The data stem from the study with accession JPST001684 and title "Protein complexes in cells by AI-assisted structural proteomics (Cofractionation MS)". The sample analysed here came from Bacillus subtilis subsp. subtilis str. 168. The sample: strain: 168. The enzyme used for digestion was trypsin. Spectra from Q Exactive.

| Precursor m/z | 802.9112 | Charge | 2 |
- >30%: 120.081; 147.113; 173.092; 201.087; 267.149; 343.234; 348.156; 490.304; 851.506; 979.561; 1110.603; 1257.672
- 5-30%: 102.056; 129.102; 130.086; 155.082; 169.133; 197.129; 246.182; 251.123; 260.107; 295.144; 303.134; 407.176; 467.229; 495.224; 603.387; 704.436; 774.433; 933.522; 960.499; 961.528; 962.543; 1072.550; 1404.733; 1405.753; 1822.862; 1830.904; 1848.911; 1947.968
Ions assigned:
- immonium E, 102.056
- immonium F, 120.081
- y1-H2O, 129.102
- y1-NH3, 130.086
- y1, 147.113
- int PV-CO, 169.133
- a2, 173.092
- int PV, 197.129
- b2, 201.087
- y2, 246.182
- int MQ, 260.107
- int FF-CO, 267.149
- int FF, 295.144
- y3, 343.234
- b3, 348.156
- int FMQ, 407.176
- a4, 467.229
- y4, 490.304
- b4, 495.224
- y5, 603.387
- y6, 704.436
- y7, 851.506
- y8-NH3, 962.543
- y8, 979.561
- y9, 1110.603
- y10, 1257.672
- y11, 1404.733
Interpretation: AEFFMQFTIFPVK, very high, 99%
Mods: none; Calculated monoisotopic mass: 1603.8109 Da; Matched intensity: 90%